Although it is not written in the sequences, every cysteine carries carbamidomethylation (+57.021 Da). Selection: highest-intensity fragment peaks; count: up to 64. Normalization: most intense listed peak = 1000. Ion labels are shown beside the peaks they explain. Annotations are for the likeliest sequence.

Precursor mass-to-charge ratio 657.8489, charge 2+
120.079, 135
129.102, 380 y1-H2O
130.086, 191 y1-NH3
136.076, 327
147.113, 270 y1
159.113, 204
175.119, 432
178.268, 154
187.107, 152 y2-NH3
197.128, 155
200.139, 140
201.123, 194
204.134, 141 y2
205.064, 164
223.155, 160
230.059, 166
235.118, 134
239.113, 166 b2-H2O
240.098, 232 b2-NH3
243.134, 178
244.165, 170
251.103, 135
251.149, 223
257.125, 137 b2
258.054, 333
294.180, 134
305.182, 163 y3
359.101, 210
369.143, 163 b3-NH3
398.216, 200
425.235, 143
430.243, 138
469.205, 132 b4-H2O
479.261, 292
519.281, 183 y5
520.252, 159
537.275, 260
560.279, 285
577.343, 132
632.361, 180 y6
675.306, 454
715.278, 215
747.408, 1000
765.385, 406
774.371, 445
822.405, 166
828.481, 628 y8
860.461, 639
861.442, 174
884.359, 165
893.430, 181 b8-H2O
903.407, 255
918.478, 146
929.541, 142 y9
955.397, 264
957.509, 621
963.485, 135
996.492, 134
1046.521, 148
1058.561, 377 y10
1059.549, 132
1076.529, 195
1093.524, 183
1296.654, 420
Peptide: QQETPVIDVTGK [uncertain]; else QQETPVLDVTGK [uncertain]
Observed mass: 1313.683 Da

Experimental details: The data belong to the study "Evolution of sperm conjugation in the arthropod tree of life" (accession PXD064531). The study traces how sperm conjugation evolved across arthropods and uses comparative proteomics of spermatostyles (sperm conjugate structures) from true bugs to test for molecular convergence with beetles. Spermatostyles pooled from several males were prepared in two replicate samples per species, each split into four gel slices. Recorded for this sample: organism: Cuerna striata; material: spermatostyles (pooled from several males); extract: SDS-PAGE gel slice, in-gel tryptic digest; fraction: gel slice 2. Peptides were generated by digestion with trypsin. MS instrument: Orbitrap Fusion Lumos.